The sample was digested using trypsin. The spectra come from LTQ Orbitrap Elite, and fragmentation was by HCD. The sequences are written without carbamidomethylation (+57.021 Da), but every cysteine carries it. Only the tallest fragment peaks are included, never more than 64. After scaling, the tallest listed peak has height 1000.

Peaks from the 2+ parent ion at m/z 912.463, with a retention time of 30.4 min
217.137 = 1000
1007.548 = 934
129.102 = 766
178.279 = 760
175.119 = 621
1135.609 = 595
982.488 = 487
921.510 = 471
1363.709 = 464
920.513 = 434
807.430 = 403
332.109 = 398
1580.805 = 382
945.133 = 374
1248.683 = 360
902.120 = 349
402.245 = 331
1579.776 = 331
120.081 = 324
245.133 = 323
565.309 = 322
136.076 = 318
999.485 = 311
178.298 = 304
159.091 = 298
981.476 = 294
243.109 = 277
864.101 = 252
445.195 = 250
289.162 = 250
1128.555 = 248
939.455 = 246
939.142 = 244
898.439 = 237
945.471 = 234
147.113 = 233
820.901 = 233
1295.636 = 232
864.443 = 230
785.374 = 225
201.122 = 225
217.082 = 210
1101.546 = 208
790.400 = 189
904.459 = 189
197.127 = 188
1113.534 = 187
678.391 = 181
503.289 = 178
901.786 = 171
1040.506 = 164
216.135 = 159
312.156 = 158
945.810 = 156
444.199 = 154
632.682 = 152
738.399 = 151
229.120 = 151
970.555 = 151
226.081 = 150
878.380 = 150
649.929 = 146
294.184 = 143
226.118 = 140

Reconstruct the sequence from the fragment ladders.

Precursor m/z 912.463 at 2+ works out to 1822.911 Da neutral mass.

y series read C-terminus first; origin at water plus a proton (19.018):
y1 175.119: +156.101 = R
y2 289.162: +114.043 = N
y3 402.245: +113.083 = L/I
y4 565.309: +163.064 = Y
y5 678.391: +113.082 = L/I
y6 807.430: +129.039 = E
y7 920.513: +113.083 = L/I
y8 1007.548: +87.035 = S
y9 1135.609: +128.061 = Q
y10 1248.683: +113.074 = L/I
y11 1363.709: +115.026 = D
y13 1579.776: +216.067 = a mass that would fit D + T, or E + S
The whole peptide (MH+) lies 244.14 above the last y ion, matching a mass that would fit L/I + M

Result: <gap 244.14><gap 216.067>DLQSLELYLNR, incomplete where a mass is shown. L is written for L/I.

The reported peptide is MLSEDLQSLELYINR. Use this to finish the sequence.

The gap of 244.14 is ML, calculated 244.125.
The gap of 216.067 is SE, calculated 216.075.
The whole peptide comes to 1822.913 Da, against 1822.911 measured.

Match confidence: confident
Annotated peaks: 175.119 y(1), 289.162 y(2), 402.245 y(3), 565.309 y(4), 678.391 y(5), 807.430 y(6), 920.513 y(7), 1007.548 y(8), 1135.609 y(9), 1248.683 y(10), 1363.709 y(11), 1579.776 y(13), 790.400 y(13)++, 245.133 b(2), 999.485 b(9)-H2O, 217.137 a(2), 332.109 int SED, 136.076 Y immonium, 921.510 y(7) 13C